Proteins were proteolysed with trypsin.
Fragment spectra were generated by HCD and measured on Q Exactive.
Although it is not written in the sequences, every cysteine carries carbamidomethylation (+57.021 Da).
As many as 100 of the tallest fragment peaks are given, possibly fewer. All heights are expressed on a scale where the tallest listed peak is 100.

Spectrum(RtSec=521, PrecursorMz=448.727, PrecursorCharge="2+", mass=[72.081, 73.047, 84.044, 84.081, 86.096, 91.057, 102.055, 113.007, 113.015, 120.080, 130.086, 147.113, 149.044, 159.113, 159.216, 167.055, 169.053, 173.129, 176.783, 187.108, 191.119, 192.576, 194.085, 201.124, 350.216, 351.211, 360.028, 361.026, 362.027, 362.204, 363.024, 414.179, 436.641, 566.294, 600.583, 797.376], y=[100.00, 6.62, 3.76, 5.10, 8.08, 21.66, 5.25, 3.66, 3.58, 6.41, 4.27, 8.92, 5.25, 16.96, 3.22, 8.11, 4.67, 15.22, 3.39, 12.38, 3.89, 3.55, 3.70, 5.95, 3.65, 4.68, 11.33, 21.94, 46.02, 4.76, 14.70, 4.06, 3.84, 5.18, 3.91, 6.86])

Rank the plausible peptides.
#1 VSGSGFQSK (99%)

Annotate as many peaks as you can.
147.113 (y1 +K), 362.204 (y3 +QS), 566.294 (y5 +GF), 797.376 (y8 +SGS), 187.108 (b2 +VS), 130.086 (y1-NH3), 159.113 (a2), 72.081 (Imm-V), 84.044 (Imm-Q-NH3), 84.081 (Imm-K-NH3), 120.080 (Imm-F)

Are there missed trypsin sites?
Zero.

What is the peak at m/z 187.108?
m/z: 187.108 | Ion: b2 | Description: the first 2 residues (VS), charge 1+

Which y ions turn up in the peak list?
y1, y3, y5 and y8.